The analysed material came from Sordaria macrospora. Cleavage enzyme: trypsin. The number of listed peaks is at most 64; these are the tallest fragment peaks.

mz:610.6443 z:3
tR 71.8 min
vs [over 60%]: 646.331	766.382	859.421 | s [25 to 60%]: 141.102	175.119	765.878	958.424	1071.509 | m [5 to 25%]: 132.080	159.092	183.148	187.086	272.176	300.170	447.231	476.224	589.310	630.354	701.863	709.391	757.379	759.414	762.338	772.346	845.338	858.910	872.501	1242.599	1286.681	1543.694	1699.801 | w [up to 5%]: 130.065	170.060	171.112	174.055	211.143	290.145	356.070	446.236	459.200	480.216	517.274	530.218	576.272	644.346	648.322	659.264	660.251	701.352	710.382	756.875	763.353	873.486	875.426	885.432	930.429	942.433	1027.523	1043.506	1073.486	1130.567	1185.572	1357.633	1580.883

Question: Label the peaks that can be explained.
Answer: y1 +R 175.12, y2 +D 290.15, y3 +W 476.22, y4 +L 589.31, y5 +G 646.33, y6 +L 759.41, y7 +L 872.50, y10 +REE 1286.68, y11++ +D 701.35, y12++ +E 765.88, y13++ +W 858.91, b2 +IW 300.17, b7 958.42, b8 +L 1071.51, y3-NH3 459.20, y12-H2O++ 756.88, y13-NH3 1699.80, a2 272.18, a7 930.43, int LG 171.11, int EDRE 530.22, immonium W 159.09

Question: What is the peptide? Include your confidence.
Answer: IWEDREELLGLWDR - almost certain

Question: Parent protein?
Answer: Bifunctional cytochrome P450/NADPH--P450 reductase (SMACR_07143, A0A8S8ZDS1), residues 1011 to 1024.

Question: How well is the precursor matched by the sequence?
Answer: Calculated m/z 610.6442 implies an error of +0.1 ppm.

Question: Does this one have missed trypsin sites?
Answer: Yes, 1; the enzyme did not cut after R5.

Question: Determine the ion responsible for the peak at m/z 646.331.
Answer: m/z 646.331 corresponds to y5, i.e. the last 5 residues (GLWDR), charge 1+.